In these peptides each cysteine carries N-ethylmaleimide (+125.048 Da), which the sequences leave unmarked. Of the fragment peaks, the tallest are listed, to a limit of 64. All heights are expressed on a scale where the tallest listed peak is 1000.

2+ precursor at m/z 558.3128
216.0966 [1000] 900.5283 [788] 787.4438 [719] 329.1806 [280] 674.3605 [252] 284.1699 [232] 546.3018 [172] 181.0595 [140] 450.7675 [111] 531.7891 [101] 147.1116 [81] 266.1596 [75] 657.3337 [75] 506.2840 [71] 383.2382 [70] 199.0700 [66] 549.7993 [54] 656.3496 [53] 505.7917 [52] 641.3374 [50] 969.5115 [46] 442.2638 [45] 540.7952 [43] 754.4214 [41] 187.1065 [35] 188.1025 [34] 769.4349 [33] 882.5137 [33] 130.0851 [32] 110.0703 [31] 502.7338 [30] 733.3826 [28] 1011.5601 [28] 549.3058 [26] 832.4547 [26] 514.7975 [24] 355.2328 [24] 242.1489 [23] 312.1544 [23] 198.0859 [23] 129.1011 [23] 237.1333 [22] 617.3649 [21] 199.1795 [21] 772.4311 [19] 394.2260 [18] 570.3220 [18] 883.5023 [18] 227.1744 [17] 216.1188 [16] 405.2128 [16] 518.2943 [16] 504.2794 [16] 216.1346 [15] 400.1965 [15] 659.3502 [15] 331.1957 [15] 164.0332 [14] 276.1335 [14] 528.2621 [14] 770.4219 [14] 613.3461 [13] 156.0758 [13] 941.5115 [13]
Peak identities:
| m/z | ion |
|---|---|
| 147.1116 | y1 +K |
| 284.1699 | y2 +H |
| 383.2382 | y3 +V |
| 546.3018 | y4 +Y |
| 674.3605 | y5 +Q |
| 787.4438 | y6 +L |
| 394.2260 | y6^2 |
| 900.5283 | y7 +I |
| 450.7675 | y7^2 |
| 514.7975 | y8^2 +Q |
| 216.0966 | b2 +SQ |
| 329.1806 | b3 +I |
| 442.2638 | b4 +L |
| 570.3220 | b5 +Q |
| 733.3826 | b6 +Y |
| 832.4547 | b7 +V |
| 969.5115 | b8 +H |
| 129.1011 | y1-H2O |
| 130.0851 | y1-NH3 |
| 266.1596 | y2-H2O |
| 657.3337 | y5-NH3 |
| 770.4219 | y6-NH3 |
| 883.5023 | y7-NH3 |
| 1011.5601 | y8-NH3 |
| 506.2840 | y8-NH3^2 |
| 198.0859 | b2-H2O |
| 199.0700 | b2-NH3 |
| 312.1544 | b3-NH3 |
| 188.1025 | a2 |
| 941.5115 | a8 |
| 549.3058 | precursor-H2O^2 |
| 549.7993 | precursor-NH3^2 |
| 199.1795 | int. IL-CO |
| 227.1744 | int. IL |
| 237.1333 | int. VH |
| 242.1489 | int. QI |
| 355.2328 | int. QIL |
| 400.1965 | int. YVH |
| 405.2128 | int. LQY |
| 504.2794 | int. LQYV |
| 518.2943 | int. ILQY |
| 110.0703 | Imm-H |
Peptide call: SQILQYVHK
Certainty: probable, 85%
Runners-up: SQLLQYVHK, unlikely, 10%
The sequence fits with Ile and with Leu.
Modified residues: none
Calculated mass: 1114.6135 Da
Backbone bonds with an ion: 8 of 8
Observed mass: 1114.611 Da
Stretches of unproven order: none

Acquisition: The study's record names Yarrowia lipolytica and Rhodotorula toruloides. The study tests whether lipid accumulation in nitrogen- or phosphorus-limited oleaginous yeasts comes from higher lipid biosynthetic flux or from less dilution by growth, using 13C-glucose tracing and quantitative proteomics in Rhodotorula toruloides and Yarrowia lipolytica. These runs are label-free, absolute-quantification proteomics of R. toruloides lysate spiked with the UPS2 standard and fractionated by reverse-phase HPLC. Conditions of this sample: strain: IFO0880; material: cells; method: label-free data-dependent acquisition, Orbitrap Fusion Lumos. Digest: trypsin. Method used for fragmentation: HCD.